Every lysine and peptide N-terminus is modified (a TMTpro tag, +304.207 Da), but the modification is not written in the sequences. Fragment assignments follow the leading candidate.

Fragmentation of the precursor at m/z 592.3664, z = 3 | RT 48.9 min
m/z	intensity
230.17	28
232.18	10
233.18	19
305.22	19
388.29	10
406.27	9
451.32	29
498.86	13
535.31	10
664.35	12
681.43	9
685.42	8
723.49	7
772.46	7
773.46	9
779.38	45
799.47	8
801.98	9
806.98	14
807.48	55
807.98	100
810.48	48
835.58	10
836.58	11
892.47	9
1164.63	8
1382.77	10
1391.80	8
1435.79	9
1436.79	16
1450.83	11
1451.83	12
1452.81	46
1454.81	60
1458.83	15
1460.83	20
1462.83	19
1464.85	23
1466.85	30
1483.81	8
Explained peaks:
779.38  b4
451.32  y1
305.22  whole tag
498.86  y3++
664.35  b3
535.31  b2
406.27  b1
892.47  b5
685.42  y6++
Proposed peptide: TEEDLKK (0.75); TEEDIKK (0.20)
I/L variants: identical fragment masses.

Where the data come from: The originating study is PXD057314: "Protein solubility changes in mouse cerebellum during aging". Species of origin: Mus musculus. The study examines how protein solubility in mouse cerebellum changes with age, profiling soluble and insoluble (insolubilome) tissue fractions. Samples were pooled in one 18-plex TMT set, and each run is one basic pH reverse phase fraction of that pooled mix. Conditions of this sample: run type: fraction series; material: cerebellum; fraction: 64. The proteins were cleaved with trypsin. Mass spectrometer: Orbitrap Exploris 480. Fragmentation method: HCD.